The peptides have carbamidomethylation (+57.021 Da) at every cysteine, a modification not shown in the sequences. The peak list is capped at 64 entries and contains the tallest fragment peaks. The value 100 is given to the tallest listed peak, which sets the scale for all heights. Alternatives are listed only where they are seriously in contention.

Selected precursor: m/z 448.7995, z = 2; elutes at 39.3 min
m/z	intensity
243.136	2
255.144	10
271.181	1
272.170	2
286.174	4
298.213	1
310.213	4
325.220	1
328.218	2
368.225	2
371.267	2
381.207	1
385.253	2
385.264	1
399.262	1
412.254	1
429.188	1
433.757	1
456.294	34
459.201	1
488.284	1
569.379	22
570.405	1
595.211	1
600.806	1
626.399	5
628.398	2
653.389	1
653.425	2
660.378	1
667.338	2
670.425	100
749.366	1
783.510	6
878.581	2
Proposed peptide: LITIALPR (very high)
Mods: none | Molecular formula: C42H77N11O10 | Monoisotopic mass: 895.5855 Da | Error: -1.2 ppm | Matched intensity: 85% | Bond coverage: 6 of 7 | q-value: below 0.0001 | Source protein: Large ribosomal subunit protein uL5 (rplE, Q57CS0) | Order taken from the database: P7-R8
Marked peaks: y2 = 272.170, y3 = 385.253, y4 = 456.294, y5 = 569.379, y6 = 670.425, y7 = 783.510, b3 = 328.218, y2-NH3 = 255.144, y3-NH3 = 368.225, y6-NH3 = 653.389, b3-H2O = 310.213, int(TIA) = 286.174, int(IAL) = 298.213, int(ITIA) = 399.262

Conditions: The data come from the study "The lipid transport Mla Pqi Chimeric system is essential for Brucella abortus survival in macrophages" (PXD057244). The sample material stems from Brucella abortus. The sample: material: cell lysate; extract: Strep-tag affinity pull-down of MpcA (MagStrep XT beads). The protein sample was treated with trypsin for digestion. Measured on timsTOF Pro.